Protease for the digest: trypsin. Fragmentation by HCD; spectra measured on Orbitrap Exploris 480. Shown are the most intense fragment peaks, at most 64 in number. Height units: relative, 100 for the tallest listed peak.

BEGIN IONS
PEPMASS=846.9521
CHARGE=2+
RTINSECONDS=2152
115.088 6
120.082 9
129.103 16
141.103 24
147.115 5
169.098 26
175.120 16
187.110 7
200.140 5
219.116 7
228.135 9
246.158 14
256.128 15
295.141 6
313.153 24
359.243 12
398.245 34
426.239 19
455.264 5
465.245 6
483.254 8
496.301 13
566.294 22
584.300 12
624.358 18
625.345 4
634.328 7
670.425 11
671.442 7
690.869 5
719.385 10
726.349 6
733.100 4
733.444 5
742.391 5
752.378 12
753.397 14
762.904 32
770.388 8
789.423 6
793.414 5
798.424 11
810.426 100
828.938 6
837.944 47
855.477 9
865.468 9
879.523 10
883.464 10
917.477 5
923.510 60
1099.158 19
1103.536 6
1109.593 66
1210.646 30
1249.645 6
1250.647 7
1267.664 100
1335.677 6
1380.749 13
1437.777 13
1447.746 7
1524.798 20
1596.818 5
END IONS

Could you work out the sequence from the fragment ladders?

Neutral precursor mass: 1691.890 Da, from m/z 846.9521 at charge 2+.

y series, reading in from the C-terminus, initial value water plus a proton (19.018):
y1 175.120: +156.102 = R
y2 246.158: +71.038 = A
y3 359.243: +113.085 = L/I
y4 496.301: +137.058 = H
y5 624.358: +128.057 = Q
y6 753.397: +129.039 = E
y7 810.426: +57.029 = G
y8 923.510: +113.084 = L/I
y9 1109.593: +186.083 = W
y10 1210.646: +101.053 = T
y11 1267.664: +57.018 = G
y12 1380.749: +113.085 = L/I
y13 1437.777: +57.028 = G
y14 1524.798: +87.021 = S
What is left from the last y ion to MH+: 168.10 = possibly A + P

Beginning at a proton (1.007), read the b ions from the N-terminus:
b2 169.098: +168.091 = possibly A + P
b3 256.128: +87.030 = S
b4 313.153: +57.025 = G
b5 426.239: +113.086 = L/I
b6 483.254: +57.015 = G
b7 584.300: +101.046 = T
b8 770.388: +186.088 = W
b9 883.464: +113.076 = L/I
b 1447.746: +564.282 = a gap (residues unknown)
End of the b ladder to MH+ - H2O: 227.14 = possibly A + R, or L/I + N, or Q + V

Combined: <gap 168.091>SGLGTWLGEQHLAR. These steps give only the mass of each gap. I and L are not distinguished.

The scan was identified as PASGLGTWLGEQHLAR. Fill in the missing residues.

Gap 168.091 -> PA (168.090)
Total: 1691.874 Da calculated, 1691.890 Da from the precursor.

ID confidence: firm, 99%
Labelled peaks: a(2) = 141.103; b(2) = 169.098; y(1) = 175.120; a(3) = 228.135; y(2) = 246.158; b(3) = 256.128; b(4)-H2O = 295.141; b(4) = 313.153; y(3) = 359.243; a(5) = 398.245; b(5) = 426.239; a(6) = 455.264; b(6)-H2O = 465.245; b(6) = 483.254; y(4) = 496.301; b(7)-H2O = 566.294; b(7) = 584.300; y(5) = 624.358; y(11)++ = 634.328; y(12)++ = 690.869; y(13)++ = 719.385; a(8) = 742.391; b(8)-H2O = 752.378; y(6) = 753.397; y(14)++ = 762.904; b(8) = 770.388; y(15)-H2O++ = 789.423; y(7)-NH3 = 793.414; y(15)++ = 798.424; y(7) = 810.426; parent-H2O++ = 837.944; a(9) = 855.477; b(9)-H2O = 865.468; b(9) = 883.464; y(8) = 923.510; y(9) = 1109.593; y(10) = 1210.646; y(11)-H2O = 1249.645; y(11)-NH3 = 1250.647; y(11) = 1267.664; y(12) = 1380.749; y(13) = 1437.777; b(14) = 1447.746; y(14) = 1524.798